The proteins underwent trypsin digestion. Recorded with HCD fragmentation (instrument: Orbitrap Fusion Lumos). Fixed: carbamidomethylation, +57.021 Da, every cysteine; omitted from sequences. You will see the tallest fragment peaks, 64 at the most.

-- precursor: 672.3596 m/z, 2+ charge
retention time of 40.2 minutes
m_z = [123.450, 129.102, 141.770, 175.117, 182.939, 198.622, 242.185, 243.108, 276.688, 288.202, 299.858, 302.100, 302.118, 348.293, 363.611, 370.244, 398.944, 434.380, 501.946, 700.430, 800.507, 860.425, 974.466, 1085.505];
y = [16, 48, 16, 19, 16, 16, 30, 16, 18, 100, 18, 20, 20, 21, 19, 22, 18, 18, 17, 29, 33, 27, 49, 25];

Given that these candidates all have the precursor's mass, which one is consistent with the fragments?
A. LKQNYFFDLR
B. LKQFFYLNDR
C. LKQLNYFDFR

A - LKQNYFFDLR. How many b and y ions does each candidate match? 6 for A, 4 for B and 4 for C.

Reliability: 99%
Peaks accounted for:
175.117  y1+
288.202  y2+
860.425  y6+
974.466  y7+
242.185  b2+
370.244  b3+
1085.505  y8-NH3+
243.108  internal QN